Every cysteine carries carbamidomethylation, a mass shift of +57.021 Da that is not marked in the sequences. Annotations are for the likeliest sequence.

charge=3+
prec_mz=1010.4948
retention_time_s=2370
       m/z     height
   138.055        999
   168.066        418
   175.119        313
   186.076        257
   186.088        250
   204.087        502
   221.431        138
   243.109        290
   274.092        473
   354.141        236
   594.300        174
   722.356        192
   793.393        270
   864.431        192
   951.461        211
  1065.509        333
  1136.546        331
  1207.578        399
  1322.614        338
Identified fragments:
175.119 y1
186.088 b2
243.109 b3
354.141 b4-NH3
594.300 y4
722.356 y5
793.393 y6
864.431 y7
951.461 y8
1065.509 y9
1136.546 y10
1207.578 y11
1322.614 y12
Peptide: QGGQAGPLQKEELQSGVDAANSAAQQYQR (90%)
Modifications: none | Elemental formula: C125H201N41O47 | Error: +0.9 ppm | Explained intensity: 56% | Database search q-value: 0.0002 | Taxon: Equus caballus | Measured neutral mass: 3028.463 Da | Residues whose order the peaks leave open: Q1-G2, Q4-V17, Q26-Q28

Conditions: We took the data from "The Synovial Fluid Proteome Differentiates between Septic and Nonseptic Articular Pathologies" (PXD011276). The sample was sourced from Equus caballus. The study profiles the equine synovial fluid proteome to find protein markers that separate septic from non-septic joint disease, and osteoarthritis from osteochondrosis. Synovial fluid from clinically diagnosed horses and from healthy abattoir joints was compared by label-free quantitative proteomics. The runs here cover the healthy, osteoarthritis and osteochondrosis groups. The digest was prepared with trypsin. The measurements were made on Q Exactive.